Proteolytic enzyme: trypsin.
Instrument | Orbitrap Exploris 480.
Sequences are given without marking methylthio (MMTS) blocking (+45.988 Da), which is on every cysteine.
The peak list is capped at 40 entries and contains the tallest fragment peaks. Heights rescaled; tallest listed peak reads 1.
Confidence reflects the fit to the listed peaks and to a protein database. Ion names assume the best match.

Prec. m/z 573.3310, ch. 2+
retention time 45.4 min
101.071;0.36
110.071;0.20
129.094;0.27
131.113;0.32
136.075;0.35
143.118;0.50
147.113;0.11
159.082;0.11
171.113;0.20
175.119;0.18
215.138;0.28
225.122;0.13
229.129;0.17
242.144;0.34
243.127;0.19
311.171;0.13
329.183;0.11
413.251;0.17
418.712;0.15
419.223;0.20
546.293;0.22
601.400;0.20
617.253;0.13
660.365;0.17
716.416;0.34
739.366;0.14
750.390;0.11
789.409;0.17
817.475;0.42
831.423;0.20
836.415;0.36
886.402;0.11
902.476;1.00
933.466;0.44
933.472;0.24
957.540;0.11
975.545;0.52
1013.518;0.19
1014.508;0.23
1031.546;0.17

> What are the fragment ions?
175.119,y1 +R
601.400,y5
817.475,y7 +TD
975.545,y9 +GT
171.113,b2 +GL
329.183,b4 +GT
957.540,y9-H2O
311.171,b4-H2O
143.118,a2

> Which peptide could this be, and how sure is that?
{"GLGTTDSILIR": 0.99}

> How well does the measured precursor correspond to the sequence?
Error +2.0 ppm vs. calculated m/z 573.3299.

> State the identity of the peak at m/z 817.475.
m/z 817.475 is y7: the last 7 residues (TDSILIR), charge 1+.